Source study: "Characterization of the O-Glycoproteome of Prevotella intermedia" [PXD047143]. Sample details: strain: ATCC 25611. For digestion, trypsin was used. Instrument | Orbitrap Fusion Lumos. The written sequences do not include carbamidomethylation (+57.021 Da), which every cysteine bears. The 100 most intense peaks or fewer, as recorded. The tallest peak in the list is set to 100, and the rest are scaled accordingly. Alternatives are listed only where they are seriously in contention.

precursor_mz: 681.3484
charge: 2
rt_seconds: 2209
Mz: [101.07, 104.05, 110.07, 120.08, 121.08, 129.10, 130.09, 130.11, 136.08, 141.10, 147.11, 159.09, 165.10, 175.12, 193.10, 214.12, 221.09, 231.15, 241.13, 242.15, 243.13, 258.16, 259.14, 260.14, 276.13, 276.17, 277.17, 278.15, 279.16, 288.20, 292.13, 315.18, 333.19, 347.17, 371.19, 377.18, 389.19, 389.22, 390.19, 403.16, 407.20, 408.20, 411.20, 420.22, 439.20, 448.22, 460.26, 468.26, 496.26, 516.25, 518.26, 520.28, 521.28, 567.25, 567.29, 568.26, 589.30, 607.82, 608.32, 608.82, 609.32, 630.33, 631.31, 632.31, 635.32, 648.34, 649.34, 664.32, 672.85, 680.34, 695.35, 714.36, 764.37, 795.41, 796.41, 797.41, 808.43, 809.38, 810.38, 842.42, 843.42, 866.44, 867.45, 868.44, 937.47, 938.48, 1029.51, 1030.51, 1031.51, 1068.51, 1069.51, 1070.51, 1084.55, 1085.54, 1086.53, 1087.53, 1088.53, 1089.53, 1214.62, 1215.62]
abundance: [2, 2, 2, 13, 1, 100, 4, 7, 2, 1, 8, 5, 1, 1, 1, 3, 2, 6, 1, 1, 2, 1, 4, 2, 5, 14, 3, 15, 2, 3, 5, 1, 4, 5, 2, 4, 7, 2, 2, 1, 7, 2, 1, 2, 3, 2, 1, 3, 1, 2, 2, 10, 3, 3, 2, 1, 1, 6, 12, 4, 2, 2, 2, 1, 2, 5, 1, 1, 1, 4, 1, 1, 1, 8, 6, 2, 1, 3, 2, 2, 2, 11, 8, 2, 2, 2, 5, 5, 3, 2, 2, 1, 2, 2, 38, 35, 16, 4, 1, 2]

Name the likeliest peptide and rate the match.
FKGYAFQIEMK (high)

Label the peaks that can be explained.
- y1 +K, 147.11
- y2 +M, 278.15
- y3 +E, 407.20
- y4 +I, 520.28
- y5 +Q, 648.34
- y6 +F, 795.41
- y7 +A, 866.44
- y8 +Y, 1029.51
- y9 +G, 1086.53
- y10 +K, 1214.62
- y10++, 607.82
- b2 +FK, 276.17
- b3 +G, 333.19
- b4 +Y, 496.26
- b5 +A, 567.29
- b6 +F, 714.36
- b7 +Q, 842.42
- b9 +IE, 1084.55
- y1-H2O, 129.10
- y1-NH3, 130.09
- y2-H2O, 260.14
- y3-H2O, 389.19
- y5-H2O, 630.33
- y5-NH3, 631.31
- y9-H2O, 1068.51
- b2-H2O, 258.16
- b2-NH3, 259.14
- b3-H2O, 315.18
- a4, 468.26
- int GY-CO, 193.10
- int GY, 221.09
- int QI, 242.15
- int IE, 243.13
- int FQ, 276.13
- int GYA, 292.13
- int AFQ, 347.17
- int QIE, 371.19
- int FQI, 389.22
- int KGYA, 420.22
- int GYAF, 439.20
- int AFQI, 460.26
- int FQIE, 518.26
- Imm-Q, 101.07
- Imm-M, 104.05
- Imm-F, 120.08
- Imm-Y, 136.08
- Imm-F isotope, 121.08
- y1-H2O isotope, 130.11
- b2 isotope, 277.17
- y2 isotope, 279.16
- y3-H2O isotope, 390.19
- y3 isotope, 408.20
- y4 isotope, 521.28
- y5-NH3 isotope, 632.31
- y5 isotope, 649.34
- y6 isotope, 796.41
- y6 2nd isotope, 797.41
- b7 isotope, 843.42
- y7 isotope, 867.45
- y7 2nd isotope, 868.44
- y8 isotope, 1030.51
- y8 2nd isotope, 1031.51
- y9-H2O isotope, 1069.51
- y9-H2O 2nd isotope, 1070.51
- b9 isotope, 1085.54
- y9 isotope, 1087.53
- y9 2nd isotope, 1088.53
- y9 3rd isotope, 1089.53
- y10 isotope, 1215.62

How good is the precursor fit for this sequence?
Computed m/z 681.3497, giving -2.0 ppm error.